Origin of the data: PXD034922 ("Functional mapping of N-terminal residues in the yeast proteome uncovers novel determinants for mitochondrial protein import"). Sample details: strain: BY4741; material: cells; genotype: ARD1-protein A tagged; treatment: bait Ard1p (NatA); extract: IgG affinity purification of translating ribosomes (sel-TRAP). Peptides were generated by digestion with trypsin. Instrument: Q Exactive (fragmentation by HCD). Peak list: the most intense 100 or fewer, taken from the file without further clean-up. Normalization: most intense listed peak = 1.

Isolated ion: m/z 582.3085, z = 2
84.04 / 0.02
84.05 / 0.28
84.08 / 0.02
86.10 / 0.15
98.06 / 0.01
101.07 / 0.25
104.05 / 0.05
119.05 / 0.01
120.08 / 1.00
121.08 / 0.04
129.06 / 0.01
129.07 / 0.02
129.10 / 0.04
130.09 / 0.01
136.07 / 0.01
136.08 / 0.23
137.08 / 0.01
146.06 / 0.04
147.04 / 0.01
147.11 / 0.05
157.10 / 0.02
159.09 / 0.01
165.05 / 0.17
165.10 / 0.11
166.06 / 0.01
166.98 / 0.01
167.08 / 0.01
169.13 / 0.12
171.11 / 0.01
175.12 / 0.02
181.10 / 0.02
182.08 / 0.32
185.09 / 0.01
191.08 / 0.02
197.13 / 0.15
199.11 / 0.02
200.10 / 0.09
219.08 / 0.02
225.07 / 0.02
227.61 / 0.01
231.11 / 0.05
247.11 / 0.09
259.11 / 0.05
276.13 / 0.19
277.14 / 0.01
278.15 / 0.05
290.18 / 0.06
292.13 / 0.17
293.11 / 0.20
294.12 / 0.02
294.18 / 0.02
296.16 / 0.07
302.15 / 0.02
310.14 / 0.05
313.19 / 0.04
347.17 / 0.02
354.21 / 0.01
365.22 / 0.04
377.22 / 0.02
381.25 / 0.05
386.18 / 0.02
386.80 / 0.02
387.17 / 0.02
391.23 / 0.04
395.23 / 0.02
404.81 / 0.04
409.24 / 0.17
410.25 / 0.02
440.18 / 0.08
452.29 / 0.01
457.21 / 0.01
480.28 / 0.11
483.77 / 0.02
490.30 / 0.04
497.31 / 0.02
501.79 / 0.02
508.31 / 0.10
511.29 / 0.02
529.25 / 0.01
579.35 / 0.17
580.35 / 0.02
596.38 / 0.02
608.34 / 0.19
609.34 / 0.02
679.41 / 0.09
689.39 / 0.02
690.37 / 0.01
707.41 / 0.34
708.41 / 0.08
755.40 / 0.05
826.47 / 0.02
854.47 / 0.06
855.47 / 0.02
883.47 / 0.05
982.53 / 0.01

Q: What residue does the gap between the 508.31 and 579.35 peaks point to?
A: The observed gap, 71.04, agrees with the residue mass of alanine (A), 71.04.

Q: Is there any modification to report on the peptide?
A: Negative.

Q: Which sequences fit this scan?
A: VPPTIAQFQY [0.98]

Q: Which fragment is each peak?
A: 182.08 y1, 310.14 y2, 457.21 y3, 197.13 b2, 294.18 b3, 395.23 b4, 508.31 b5, 579.35 b6, 707.41 b7, 854.47 b8, 292.13 y2-H2O, 293.11 y2-NH3, 440.18 y3-NH3, 377.22 b4-H2O, 490.30 b5-H2O, 689.39 b7-H2O, 690.37 b7-NH3, 169.13 a2, 679.41 a7, 171.11 int(PT-CO), 181.10 int(PT-H2O), 199.11 int(PT), 200.10 int(AQ), 276.13 int(QF), 278.15 int(PPT-H2O), 296.16 int(PPT), 313.19 int(IAQ), 347.17 int(AQF), 409.24 int(PPTI), 511.29 int(PTIAQ), 608.34 int(PPTIAQ), 84.05 Q-NH3 immonium, 86.10 L/I immonium, 101.07 Q immonium, 120.08 F immonium, 136.08 Y immonium, 121.08 F immonium M+1, 137.08 Y immonium M+1, 277.14 int(QF) M+1, 294.12 y2-NH3 M+1, 410.25 int(PPTI) M+1, 580.35 b6 M+1, 609.34 int(PPTIAQ) M+1, 708.41 b7 M+1, 855.47 b8 M+1